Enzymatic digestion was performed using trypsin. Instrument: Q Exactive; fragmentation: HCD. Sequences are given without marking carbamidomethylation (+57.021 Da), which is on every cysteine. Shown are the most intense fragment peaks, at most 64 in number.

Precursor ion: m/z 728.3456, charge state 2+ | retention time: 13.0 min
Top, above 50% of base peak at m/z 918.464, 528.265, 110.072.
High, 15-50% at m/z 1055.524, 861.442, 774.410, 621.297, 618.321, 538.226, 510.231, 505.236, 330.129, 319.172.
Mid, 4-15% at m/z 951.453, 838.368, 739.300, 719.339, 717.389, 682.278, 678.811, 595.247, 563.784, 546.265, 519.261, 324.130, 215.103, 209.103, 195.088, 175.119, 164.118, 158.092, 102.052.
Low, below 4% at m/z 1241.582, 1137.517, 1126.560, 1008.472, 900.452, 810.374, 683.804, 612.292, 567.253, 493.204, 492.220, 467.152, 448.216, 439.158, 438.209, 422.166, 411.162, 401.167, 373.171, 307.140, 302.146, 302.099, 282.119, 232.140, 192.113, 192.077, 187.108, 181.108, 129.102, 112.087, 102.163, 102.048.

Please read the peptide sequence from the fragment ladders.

The neutral mass is 1454.677 Da for the 2+ precursor at m/z 728.3456.

y ladder (C-terminus first), start = water + proton (19.018):
y1 175.119: +156.101 = R
y2 232.140: +57.021 = G
y3 319.172: +87.032 = S
y4 448.216: +129.044 = E
y5 505.236: +57.020 = G
y6 618.321: +113.085 = L/I
y7 717.389: +99.068 = V
y8 774.410: +57.021 = G
y9 861.442: +87.032 = S
y10 918.464: +57.022 = G
y11 1055.524: +137.060 = H
y12 1126.560: +71.036 = A
y13 1241.582: +115.022 = D
From the last y ion up to MH+: 214.10 = a gap that fits D + V (order open)

The b series goes from the N-terminus, and its starting value is a proton (1.007):
b2 215.103: +214.096 = a gap that fits D + V (order open)
b3 330.129: +115.026 = D
b4 401.167: +71.038 = A
b5 538.226: +137.059 = H
b6 595.247: +57.021 = G
b7 682.278: +87.031 = S
b8 739.300: +57.022 = G
b9 838.368: +99.068 = V
b10 951.453: +113.085 = L/I
b11 1008.472: +57.019 = G
b12 1137.517: +129.045 = E
Gap between the last b ion and the whole peptide (MH+, less water): 300.16 = an open gap

Result: {214.096}DAHGSGVLGESGR, incomplete where a mass is shown. Each L may be isoleucine.

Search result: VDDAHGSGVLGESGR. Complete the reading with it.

VD accounts for the 214.096 gap (calc. 214.095).
Calculated mass 1454.675 Da; observed 1454.677 Da.

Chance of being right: 99%
Fragment matches: immonium H 110.072; immonium R-17 112.087; y1-17 158.092; y1 175.119; internal AH-28 181.108; a2 187.108; internal HG 195.088; internal AH 209.103; b2 215.103; y2 232.140; internal HGS 282.119; internal DDA 302.099; y3-17 302.146; y3 319.172; internal DAH 324.130; b3 330.129; a4 373.171; b4 401.167; internal DDAH 439.158; y4 448.216; y5 505.236; a5 510.231; y11-18^2+ 519.261; y11^2+ 528.265; b5 538.226; y12^2+ 563.784; a6 567.253; b6 595.247; y13-18^2+ 612.292; y6 618.321; y13^2+ 621.297; y14^2+ 678.811; b7 682.278; y7 717.389; prec-18^2+ 719.339; b8 739.300; y8 774.410; a9 810.374; b9 838.368; y9 861.442; y10-18 900.452; y10 918.464; b10 951.453; b11 1008.472; y11 1055.524; y12 1126.560; b12 1137.517; y13 1241.582